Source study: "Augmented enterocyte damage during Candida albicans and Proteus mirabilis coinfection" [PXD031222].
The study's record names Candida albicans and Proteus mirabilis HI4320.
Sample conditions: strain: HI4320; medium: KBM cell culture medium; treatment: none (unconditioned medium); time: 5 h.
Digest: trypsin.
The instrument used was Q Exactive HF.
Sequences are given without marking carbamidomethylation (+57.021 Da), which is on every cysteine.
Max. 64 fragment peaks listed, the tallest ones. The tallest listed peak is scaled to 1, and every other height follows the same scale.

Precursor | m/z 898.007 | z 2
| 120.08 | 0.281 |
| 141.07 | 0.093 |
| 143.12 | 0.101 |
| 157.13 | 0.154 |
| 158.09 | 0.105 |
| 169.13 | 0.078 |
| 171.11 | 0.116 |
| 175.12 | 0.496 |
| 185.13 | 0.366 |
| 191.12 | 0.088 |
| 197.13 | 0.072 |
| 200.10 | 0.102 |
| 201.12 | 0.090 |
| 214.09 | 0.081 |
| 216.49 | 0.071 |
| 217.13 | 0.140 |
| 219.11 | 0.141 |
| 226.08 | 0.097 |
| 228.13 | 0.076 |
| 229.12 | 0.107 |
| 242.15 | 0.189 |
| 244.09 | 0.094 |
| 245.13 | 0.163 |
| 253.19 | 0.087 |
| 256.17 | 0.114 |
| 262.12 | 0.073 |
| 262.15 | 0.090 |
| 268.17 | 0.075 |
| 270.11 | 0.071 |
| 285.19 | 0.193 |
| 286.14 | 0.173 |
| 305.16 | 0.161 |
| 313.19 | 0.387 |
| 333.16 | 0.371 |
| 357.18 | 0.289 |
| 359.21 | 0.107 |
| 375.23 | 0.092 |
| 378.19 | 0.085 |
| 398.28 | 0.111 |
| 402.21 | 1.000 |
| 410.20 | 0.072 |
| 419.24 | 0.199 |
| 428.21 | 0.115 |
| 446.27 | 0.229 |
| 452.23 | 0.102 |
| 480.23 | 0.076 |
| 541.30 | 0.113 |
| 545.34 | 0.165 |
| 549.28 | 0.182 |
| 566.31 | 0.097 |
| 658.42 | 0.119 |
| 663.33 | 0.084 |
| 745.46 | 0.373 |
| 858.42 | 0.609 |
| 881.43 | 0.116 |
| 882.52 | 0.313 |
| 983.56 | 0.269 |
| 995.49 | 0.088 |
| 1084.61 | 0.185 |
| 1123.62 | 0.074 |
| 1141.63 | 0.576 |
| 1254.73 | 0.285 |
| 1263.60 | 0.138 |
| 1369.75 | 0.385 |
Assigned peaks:
175.12 y1
375.23 y3
446.27 y4
545.34 y5
658.42 y6
745.46 y7
882.52 y8
983.56 y9
1084.61 y10
1141.63 y11
1254.73 y12
1369.75 y13
185.13 b2
256.17 b3
313.19 b4
541.30 b6
158.09 y1-NH3
1123.62 y11-H2O
157.13 a2
285.19 a4
143.12 internal GI-CO
171.11 internal GI
200.10 internal AAG
201.12 internal SL
229.12 internal ID
242.15 internal AGI
286.14 internal GID
357.18 internal AGID
Ranking:
1. LAAGIDLGTTHSLVATVR (prob. 0.99)
Modifications: none
Chemical formula: C78H135N23O25
Explained intensity: 52%
Cleavages seen: 15 of 17
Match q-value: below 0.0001
Source protein: Chaperone protein HscA (hscA, B4EZU4)
Residues whose order the peaks leave open: L1-A2, T16-V17